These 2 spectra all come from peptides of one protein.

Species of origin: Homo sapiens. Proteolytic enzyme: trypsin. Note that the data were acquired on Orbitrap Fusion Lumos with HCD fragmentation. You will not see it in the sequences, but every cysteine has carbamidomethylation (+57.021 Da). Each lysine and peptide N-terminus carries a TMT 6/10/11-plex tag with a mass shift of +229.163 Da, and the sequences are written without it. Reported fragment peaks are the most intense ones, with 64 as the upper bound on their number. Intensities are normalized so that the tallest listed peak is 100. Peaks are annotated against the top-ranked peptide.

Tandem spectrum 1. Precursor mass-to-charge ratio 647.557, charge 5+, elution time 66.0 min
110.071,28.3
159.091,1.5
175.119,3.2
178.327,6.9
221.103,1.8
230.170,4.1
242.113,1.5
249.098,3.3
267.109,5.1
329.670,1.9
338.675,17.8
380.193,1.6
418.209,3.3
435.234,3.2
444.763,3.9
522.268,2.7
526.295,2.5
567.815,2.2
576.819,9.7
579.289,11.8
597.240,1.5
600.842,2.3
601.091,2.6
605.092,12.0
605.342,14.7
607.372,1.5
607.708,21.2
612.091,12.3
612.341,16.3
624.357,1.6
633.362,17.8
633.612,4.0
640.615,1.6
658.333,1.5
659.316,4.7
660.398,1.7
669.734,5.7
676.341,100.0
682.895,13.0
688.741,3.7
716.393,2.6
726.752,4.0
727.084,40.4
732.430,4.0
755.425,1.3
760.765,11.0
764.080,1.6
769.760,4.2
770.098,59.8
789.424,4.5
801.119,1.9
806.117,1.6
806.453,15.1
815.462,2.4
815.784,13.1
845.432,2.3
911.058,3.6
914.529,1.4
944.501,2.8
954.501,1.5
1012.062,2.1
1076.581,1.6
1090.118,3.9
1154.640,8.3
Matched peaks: 175.119 = y1 +R, 435.234 = y3 +PY, 522.268 = y4 +S, 579.289 = y5 +G, 676.341 = y6 +P, 338.675 = y6(2+), 789.424 = y7 +I, 444.763 = b4(2+), 526.295 = b5(2+) +Y, 576.819 = b6(2+) +T, 633.362 = b7(2+) +L, 682.895 = b8(2+) +V, 732.430 = b9(2+) +V, 911.058 = b10(2+) +K, 607.708 = b10(3+), 669.734 = b11(3+) +W, 688.741 = b12(3+) +G, 1090.118 = b13(2+) +D, 727.084 = b13(3+), 1154.640 = b14(2+) +E, 770.098 = b14(3+), 815.784 = b15(3+) +H, 418.209 = y3-NH3, 658.333 = y6-H2O, 659.316 = y6-NH3, 329.670 = y6-H2O(2+), 567.815 = b6-H2O(2+), 624.357 = b7-H2O(2+), 242.113 = int. PGS, 249.098 = int. EH-H2O, 267.109 = int. EH, 380.193 = int. EHI, 716.393 = int. KWGD, 110.071 = H immonium, 159.091 = W immonium, 230.170 = tag ion
Possible sequences:
  DKGEYTLVVKWGDEHIPGSPYR (near certain)

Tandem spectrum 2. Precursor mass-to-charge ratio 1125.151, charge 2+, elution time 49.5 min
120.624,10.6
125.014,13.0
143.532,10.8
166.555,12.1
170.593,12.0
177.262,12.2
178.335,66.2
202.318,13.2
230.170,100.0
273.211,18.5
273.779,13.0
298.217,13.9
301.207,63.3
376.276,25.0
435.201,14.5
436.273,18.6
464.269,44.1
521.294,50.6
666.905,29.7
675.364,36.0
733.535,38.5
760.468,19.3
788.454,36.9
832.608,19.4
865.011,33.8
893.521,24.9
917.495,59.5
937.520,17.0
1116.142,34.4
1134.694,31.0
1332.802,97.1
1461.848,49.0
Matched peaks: 376.276 = y1 +K, 733.535 = y2 +K, 832.608 = y3 +V, 1134.694 = y6 +GNM, 1332.802 = y8 +PT, 666.905 = y8(2+), 1461.848 = y9 +E, 865.011 = y12(2+) +PGI, 893.521 = y13(2+) +G, 301.207 = b1 +A, 464.269 = b2 +Y, 521.294 = b3 +G, 675.364 = b5 +PG, 788.454 = b6 +I, 917.495 = b7 +E, 937.520 = b14(2+), 273.211 = a1, 436.273 = a2, 1116.142 = parent-H2O(2+), 230.170 = tag ion
Possible sequences:
  AYGPGIEPTGNMVKK (near certain)

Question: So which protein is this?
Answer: Filamin-A (FLNA, P21333).